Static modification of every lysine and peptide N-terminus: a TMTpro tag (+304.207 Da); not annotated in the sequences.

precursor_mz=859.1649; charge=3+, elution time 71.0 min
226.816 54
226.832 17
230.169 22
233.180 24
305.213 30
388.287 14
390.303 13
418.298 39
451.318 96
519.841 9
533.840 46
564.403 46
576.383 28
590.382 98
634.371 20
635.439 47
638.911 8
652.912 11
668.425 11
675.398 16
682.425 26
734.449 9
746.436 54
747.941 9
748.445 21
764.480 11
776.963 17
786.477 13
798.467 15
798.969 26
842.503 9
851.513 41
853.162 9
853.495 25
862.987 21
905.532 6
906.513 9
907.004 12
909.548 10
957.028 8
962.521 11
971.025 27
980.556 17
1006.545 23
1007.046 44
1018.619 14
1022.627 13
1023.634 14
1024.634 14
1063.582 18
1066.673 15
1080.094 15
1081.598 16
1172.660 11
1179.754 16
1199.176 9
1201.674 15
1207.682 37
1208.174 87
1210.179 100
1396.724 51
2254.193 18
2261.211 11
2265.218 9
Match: LSEKLPSMTESEAIK [0.99]
Monoisotopic mass: 2574.4760 Da
Mass error: -1.2 ppm
Cleavages seen: 13 of 14
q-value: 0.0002
Protein: Putative arsenate reductase (Bd0355, Q6MQV1)
Location: 72-86
Order taken from the database: S2-E3
Marked peaks:
mz,ion
451.318,y(1)
564.403,y(2)
635.439,y(3)
764.480,y(4)
851.513,y(5)
980.556,y(6)
1081.598,y(7)
1396.724,y(10)
418.298,b(1)
634.371,b(3)
1066.673,b(4)
533.840,b(4)^2+
1179.754,b(5)
590.382,b(5)^2+
638.911,b(6)^2+
682.425,b(7)^2+
747.941,b(8)^2+
798.467,b(9)^2+
862.987,b(10)^2+
906.513,b(11)^2+
971.025,b(12)^2+
1006.545,b(13)^2+
1063.582,y(7)-H2O
962.521,b(12)-NH3^2+
390.303,a(1)
853.162,precursor-H2O^3+
853.495,precursor-NH3^3+
305.213,intact tag
798.969,b(9)^2+ M+1
1007.046,b(13)^2+ M+1

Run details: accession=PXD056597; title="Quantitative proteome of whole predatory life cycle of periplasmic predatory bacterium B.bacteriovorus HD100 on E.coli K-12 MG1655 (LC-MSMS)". Sample: Bdellovibrio bacteriovorus HD100. Digest: trypsin. Mass spectrometer used: Orbitrap Fusion Lumos.